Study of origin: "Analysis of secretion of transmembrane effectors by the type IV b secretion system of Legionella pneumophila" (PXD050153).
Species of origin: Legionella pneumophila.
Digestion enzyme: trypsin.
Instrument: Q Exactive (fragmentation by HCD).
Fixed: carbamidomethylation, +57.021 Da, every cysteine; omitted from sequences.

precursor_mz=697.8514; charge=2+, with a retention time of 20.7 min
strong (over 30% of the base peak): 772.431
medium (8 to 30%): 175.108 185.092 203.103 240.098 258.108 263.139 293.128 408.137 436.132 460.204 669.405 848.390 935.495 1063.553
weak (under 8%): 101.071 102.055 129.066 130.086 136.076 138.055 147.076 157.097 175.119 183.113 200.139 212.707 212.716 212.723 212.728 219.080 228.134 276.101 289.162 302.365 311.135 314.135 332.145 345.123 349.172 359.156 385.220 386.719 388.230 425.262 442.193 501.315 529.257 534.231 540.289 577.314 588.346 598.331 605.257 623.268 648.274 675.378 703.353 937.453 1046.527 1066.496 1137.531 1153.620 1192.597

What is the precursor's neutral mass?
First m/z − 1.00728, then × 2: 1393.688 Da.

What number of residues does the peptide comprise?
Number of residues: 12.

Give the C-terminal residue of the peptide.
Residue: arginine (R).

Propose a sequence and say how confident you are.
TTEQYPSSLVNR
P(correct): 99%

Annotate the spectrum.
immonium Q	101.071
immonium E	102.055
immonium Y	136.076
a2	175.108
y1	175.119
b2-H2O	185.092
b2	203.103
internal EQ-H2O	240.098
internal EQ	258.108
y2	289.162
b3-H2O	314.135
b3	332.145
internal TEQ	359.156
y7²⁺	386.719
y3	388.230
b4-H2O	442.193
b4	460.204
y4	501.315
y5	588.346
b5-H2O	605.257
b5	623.268
y6	675.378
y7	772.431
y8	935.495
y9-NH3	1046.527
y9	1063.553
y10	1192.597

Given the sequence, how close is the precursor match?
Calculated m/z: 697.8492; error: +3.2 ppm.

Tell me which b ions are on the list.
b2, b3, b4 and b5.

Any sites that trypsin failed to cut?
No.